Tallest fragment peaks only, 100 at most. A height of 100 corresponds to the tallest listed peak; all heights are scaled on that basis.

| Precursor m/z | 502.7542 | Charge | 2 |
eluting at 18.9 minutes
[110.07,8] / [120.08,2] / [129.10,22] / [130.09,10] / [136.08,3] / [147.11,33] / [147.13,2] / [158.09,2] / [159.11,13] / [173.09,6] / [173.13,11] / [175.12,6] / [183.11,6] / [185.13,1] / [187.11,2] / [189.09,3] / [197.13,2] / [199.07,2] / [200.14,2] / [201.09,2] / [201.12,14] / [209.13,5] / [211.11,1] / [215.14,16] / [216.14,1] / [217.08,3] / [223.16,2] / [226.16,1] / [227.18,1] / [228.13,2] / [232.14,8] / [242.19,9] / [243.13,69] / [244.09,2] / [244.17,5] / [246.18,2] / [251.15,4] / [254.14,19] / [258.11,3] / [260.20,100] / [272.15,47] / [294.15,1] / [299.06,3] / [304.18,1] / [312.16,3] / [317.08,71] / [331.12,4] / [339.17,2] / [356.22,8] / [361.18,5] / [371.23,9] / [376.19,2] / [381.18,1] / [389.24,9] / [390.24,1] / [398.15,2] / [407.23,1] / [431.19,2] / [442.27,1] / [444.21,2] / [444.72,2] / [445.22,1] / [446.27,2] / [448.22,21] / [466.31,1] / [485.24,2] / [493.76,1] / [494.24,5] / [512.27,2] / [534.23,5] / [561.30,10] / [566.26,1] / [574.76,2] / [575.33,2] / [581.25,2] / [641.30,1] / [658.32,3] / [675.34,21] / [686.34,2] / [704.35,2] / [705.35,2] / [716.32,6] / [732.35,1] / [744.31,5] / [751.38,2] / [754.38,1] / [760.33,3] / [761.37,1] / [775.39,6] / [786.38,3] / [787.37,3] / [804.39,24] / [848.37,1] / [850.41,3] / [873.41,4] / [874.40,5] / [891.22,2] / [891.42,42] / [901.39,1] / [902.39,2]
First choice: ISENLSEGR (99%)
Calculated mass: 1003.4934 Da; Precursor error: +0.4 ppm; Share of listed intensity explained: 32%; Backbone bonds with an ion: 8 of 8; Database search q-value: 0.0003; Neutral mass: 1003.494 Da
Explained peaks: y_1-NH3 at 158.09; a_2 at 173.13; y_1 at 175.12; b_2-H2O at 183.11; b_2 at 201.12; y_2 at 232.14; y_5-H2O++ at 272.15; b_3-H2O at 312.16; internal-SEN at 331.12; y_3 at 361.18; y_4-NH3 at 431.19; b_4 at 444.21; y_4 at 448.22; p-NH3++ at 494.24; y_5 at 561.30; y_6-NH3 at 658.32; y_6 at 675.34; y_7-H2O at 786.38; y_7-NH3 at 787.37; y_7 at 804.39; y_8-H2O at 873.41; y_8-NH3 at 874.40; y_8 at 891.42

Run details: This one is from Drosophila melanogaster. Conditions of this sample: strain: Schneider 2 (S2) cells; material: cultured cells; medium: Sf-900II serum-free medium. The digesting enzyme was trypsin.